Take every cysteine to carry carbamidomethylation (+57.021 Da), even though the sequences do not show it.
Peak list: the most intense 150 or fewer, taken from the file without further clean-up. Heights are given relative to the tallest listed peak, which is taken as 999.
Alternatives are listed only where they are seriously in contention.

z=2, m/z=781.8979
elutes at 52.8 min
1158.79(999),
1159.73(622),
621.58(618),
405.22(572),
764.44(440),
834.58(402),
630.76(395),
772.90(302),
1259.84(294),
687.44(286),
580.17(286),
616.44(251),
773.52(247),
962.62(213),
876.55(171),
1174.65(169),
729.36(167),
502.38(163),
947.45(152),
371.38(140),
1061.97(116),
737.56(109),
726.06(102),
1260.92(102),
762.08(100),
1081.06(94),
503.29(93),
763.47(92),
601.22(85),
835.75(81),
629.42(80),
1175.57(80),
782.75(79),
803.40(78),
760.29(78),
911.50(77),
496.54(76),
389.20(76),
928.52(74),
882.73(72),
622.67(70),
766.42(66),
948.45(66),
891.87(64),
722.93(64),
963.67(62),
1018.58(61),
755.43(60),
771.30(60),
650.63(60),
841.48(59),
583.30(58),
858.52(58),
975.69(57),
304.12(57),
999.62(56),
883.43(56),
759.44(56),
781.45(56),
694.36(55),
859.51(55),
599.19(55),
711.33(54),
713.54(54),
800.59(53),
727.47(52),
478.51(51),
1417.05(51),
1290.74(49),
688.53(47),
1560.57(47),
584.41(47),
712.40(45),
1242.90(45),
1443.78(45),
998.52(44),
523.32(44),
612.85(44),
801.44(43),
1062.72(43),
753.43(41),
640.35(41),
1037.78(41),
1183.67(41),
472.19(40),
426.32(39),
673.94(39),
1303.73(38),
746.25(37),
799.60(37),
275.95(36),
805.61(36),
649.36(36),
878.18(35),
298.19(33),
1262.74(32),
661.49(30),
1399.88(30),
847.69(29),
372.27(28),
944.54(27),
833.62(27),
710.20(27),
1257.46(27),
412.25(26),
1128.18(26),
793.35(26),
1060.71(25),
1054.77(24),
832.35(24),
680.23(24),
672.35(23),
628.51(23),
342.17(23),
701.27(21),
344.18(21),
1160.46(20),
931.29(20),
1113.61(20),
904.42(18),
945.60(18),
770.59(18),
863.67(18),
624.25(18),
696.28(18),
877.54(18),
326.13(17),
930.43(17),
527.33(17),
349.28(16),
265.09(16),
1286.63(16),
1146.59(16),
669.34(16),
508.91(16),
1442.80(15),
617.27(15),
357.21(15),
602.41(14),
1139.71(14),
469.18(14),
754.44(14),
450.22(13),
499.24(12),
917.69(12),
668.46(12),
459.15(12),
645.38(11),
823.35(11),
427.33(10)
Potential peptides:
#1 CE[Methyl]TPVQFANIELK - 90%
Modified residues: methylation on E2
Error: +0.1 ppm
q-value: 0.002
Species: Canis lupus
Order not fixed by the main ion series: C1-E2, P4-V5, L12-K13
Identified fragments:
- b2, 304.12
- y3-H2O, 371.38
- b3, 405.22
- y4, 502.38
- y10²⁺, 580.17
- b5-H2O, 583.30
- b5, 601.22
- b5 M+1, 602.41
- y5, 616.44
- y5 M+1, 617.27
- y11-H2O²⁺, 621.58
- y11²⁺, 630.76
- y6, 687.44
- y6 M+1, 688.53
- b6-H2O, 711.33
- b6, 729.36
- prec-H2O²⁺, 772.90
- y7, 834.58
- y7 M+1, 835.75
- b7-H2O, 858.52
- b7, 876.55
- b7 M+1, 877.54
- y8-H2O, 944.54
- b8, 947.45
- b8 M+1, 948.45
- y8, 962.62
- y8 M+1, 963.67
- y10, 1158.79
- y10 M+1, 1159.73
- b10, 1174.65
- b10 M+1, 1175.57
- y11, 1259.84
- y11 M+1, 1260.92
- b11, 1303.73

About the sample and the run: The sample comes from Canis lupus familiaris. The digestion used trypsin. Precursors were fragmented using CID; instrument: LTQ Orbitrap Elite. Expect fragment mass errors of up to 0.5 m/z.